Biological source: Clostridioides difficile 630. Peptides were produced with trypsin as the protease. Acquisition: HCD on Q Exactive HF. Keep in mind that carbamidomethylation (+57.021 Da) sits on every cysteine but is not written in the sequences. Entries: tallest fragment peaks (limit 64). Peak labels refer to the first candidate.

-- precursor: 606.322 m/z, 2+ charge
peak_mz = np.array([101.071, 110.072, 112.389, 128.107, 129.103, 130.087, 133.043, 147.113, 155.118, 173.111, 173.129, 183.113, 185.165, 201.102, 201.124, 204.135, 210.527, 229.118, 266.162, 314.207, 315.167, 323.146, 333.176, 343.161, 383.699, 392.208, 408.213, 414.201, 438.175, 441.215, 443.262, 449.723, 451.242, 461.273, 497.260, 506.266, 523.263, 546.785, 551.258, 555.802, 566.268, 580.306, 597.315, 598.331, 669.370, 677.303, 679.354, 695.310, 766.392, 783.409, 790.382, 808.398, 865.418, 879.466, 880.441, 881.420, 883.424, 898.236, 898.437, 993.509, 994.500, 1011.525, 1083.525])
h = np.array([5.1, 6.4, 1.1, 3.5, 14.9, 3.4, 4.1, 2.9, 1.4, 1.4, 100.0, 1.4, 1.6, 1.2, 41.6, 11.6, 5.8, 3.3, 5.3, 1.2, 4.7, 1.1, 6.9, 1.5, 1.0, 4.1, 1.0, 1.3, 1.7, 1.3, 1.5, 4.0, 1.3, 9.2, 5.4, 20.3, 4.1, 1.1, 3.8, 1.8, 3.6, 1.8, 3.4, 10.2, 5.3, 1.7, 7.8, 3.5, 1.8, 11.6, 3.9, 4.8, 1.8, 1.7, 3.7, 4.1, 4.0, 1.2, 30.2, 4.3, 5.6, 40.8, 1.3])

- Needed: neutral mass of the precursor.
  1210.629 Da, the result of (m/z minus 1.00728) times 2.

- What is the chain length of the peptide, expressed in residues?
  The peptide has 11 residues.

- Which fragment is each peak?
  a2: 173.129
b2: 201.124
y9: 1011.525
y8: 898.437
y9^2: 506.266
y1-18: 129.103
y2: 204.135
y7: 783.409
y5: 598.331
y4: 461.273
y3: 333.176
imm. H: 110.072
y9-17: 994.500
y9-18^2: 497.260
y6: 669.370
internal HK: 266.162
y3-18: 315.167
y9-18: 993.509
y7^2: 392.208
y8-17: 881.420
y8^2: 449.723
y8-18: 880.441
prec-18^2: 597.315
y1-17: 130.087
internal ID: 229.118
y1: 147.113
y10^2: 555.802
y7-17: 766.392
b8: 879.466
internal DNAH: 438.175
internal IDN: 343.161
y4-18: 443.262
b2-18: 183.113
internal IDNA: 414.201
internal NAHK: 451.242
y8-17^2: 441.215
b3: 314.207
y10-18^2: 546.785
internal NAH: 323.146
y7-17^2: 383.699

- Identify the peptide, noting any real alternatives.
  TVIDNAHKEGK (confident)

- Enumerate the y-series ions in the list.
  y1, y2, y3, y4, y5, y6, y7, y8, y9 and y10.

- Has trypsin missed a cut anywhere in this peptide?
  1, C-terminal to K8.